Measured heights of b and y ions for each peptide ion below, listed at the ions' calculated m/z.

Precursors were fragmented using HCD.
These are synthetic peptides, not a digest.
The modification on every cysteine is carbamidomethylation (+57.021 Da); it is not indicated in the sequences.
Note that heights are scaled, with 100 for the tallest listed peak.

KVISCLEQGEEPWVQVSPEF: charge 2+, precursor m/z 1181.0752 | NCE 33
166.0863: 3 = y1
228.1707: 1 = b2
295.1288: 8 = y2
341.2547: 6 = b3
392.1816: 100 = y3
428.2867: 2 = b4
479.2137: 41 = y4
578.2820: 1 = y5
588.3174: 3 = b5
637.3083: 2 = b11++
685.8347: 3 = b12++
701.4014: 6 = b6
706.3406: 4 = y6
778.8743: 3 = b13++
828.4085: 3 = b14++
830.4440: 7 = b7
892.4378: 1 = b15++
958.5026: 8 = b8
1015.5241: 2 = b9
1088.5411: 2 = y9
1144.5667: 7 = b10
1273.6093: 18 = b11

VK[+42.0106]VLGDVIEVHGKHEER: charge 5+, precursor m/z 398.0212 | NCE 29
175.1190: 12 = y1
270.1812: 100 = b2
285.6352: 14 = y4++
304.1616: 21 = y2
331.1738: 5 = y8+++
369.2496: 78 = b3
374.1880: 5 = y9+++
378.1934: 15 = y6++
411.8827: 26 = y10+++
433.2041: 11 = y3
446.7228: 79 = y7++
482.3337: 8 = b4
496.2570: 43 = y8++
539.3552: 5 = b5
560.7783: 53 = y9++
570.2631: 24 = y4
617.3204: 37 = y10++
654.3821: 7 = b6
666.8546: 4 = y11++
698.3580: 9 = y5
755.3795: 51 = y6
892.4384: 12 = y7
991.5068: 2 = y8

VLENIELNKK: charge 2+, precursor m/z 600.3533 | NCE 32
147.1128: 9 = y1
213.1598: 76 = b2
275.2078: 11 = y2
342.2024: 9 = b3
372.7343: 2 = y6++
389.2507: 20 = y3
429.7558: 10 = y7++
456.2453: 11 = b4
494.2771: 27 = y8++
502.3347: 24 = y4
550.8192: 50 = y9++
569.3293: 5 = b5
631.3774: 48 = y5
698.3719: 2 = b6
744.4614: 25 = y6
858.5043: 59 = y7
987.5469: 100 = y8
1100.6310: 16 = y9

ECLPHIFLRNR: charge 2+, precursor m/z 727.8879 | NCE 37
175.1190: 43 = y1
289.1619: 18 = y2
290.0805: 98 = b2
403.1646: 10 = b3
445.2630: 6 = y3
478.2829: 13 = y7++
526.8093: 100 = y8++
583.3513: 21 = y9++
637.2762: 14 = b5
663.3666: 39 = y10++
705.4155: 17 = y5
750.3604: 6 = b6
818.4995: 18 = y6
955.5585: 11 = y7
1052.6112: 30 = y8
1280.6569: 8 = b10

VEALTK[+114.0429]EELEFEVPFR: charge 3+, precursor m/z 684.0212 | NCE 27
175.1190: 11 = y1
210.1237: 3 = y3++
229.1183: 69 = b2
300.1554: 40 = b3
322.1874: 3 = y2
397.7134: 7 = y6++
413.2395: 9 = b4
419.2401: 100 = y3
507.7588: 4 = b8++
514.2871: 4 = b5
518.3085: 47 = y4
564.3008: 4 = b9++
647.3511: 45 = y5
768.8883: 9 = y11++
794.4196: 74 = y6
816.4118: 5 = b13++
819.4121: 36 = y12++
875.9542: 12 = y13++
885.4677: 6 = b7
911.4727: 38 = y14++
923.4622: 48 = y7
975.9940: 7 = y15++
1014.5102: 13 = b8
1036.5463: 11 = y8
1127.5942: 7 = b9
1165.5887: 10 = y9
1256.6368: 8 = b10
1294.6313: 13 = y10
1403.7053: 9 = b11

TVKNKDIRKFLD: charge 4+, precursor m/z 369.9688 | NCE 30
134.0448: 31 = y1
201.1234: 7 = b2
247.1288: 7 = y2
286.1818: 2 = b5++
339.7003: 1 = y5++
343.6952: 5 = b6++
396.2423: 100 = y6++
410.9154: 2 = b10+++
426.2506: 12 = y10+++
443.2613: 4 = b4
448.6101: 1 = b11+++
453.7558: 8 = y7++
459.2734: 12 = y11+++
517.8033: 7 = y8++
522.2922: 2 = y4
542.3353: 2 = b9++
574.8248: 27 = y9++
638.8723: 17 = y10++
678.3933: 3 = y5
686.3832: 1 = b6
791.4774: 6 = y6
906.5043: 5 = y7
1034.5994: 2 = y8
1148.6422: 1 = y9